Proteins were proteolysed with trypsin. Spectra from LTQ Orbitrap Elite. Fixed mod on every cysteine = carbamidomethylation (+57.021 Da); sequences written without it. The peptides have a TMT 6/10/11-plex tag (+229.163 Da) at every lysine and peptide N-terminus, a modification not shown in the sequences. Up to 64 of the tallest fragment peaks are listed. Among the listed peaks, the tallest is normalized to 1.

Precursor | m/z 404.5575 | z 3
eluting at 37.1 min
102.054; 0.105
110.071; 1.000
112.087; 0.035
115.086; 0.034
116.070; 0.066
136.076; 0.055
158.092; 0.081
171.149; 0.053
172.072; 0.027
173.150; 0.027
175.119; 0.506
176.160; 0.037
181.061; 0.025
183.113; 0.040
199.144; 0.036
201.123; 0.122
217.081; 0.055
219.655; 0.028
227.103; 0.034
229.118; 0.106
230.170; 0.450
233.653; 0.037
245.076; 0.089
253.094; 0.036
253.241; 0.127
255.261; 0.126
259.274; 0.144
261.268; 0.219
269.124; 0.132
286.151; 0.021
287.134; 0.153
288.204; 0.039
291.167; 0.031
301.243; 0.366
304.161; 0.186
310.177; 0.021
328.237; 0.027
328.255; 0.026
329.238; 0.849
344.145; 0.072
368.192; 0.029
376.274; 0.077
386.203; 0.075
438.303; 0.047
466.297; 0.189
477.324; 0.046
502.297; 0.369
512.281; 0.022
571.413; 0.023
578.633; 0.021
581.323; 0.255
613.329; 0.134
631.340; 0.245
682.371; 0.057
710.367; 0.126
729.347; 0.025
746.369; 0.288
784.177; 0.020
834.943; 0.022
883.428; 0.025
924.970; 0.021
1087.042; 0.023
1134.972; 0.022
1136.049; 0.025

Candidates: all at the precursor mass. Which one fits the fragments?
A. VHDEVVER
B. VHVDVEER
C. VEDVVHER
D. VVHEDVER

(A)
b and y ions matched: 12 for A, 7 for B, 4 for C and 4 for D.

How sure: 0.99
Ion assignments: 102.05 E immonium, 110.07 H immonium, 112.09 R-NH3 immonium, 158.09 y1-NH3, 171.15 internal-VV-CO, 175.12 y1, 199.14 internal-VV, 201.12 internal-EV-CO, 217.08 internal-DE-CO, 229.12 internal-EV, 230.17 intact tag, 233.65 b2 2+, 245.08 internal-DE, 253.09 internal-HD, 286.15 y2-H2O, 287.13 y2-NH3, 291.17 b3 2+, 301.24 a1, 304.16 y2, 329.24 b1, 344.15 internal-DEV, 386.20 y3-NH3, 438.30 a2, 466.30 b2, 502.30 y4, 581.32 b3, 613.33 y5-H2O, 631.34 y5, 682.37 a4, 710.37 b4, 729.35 y6-NH3, 746.37 y6, 883.43 y7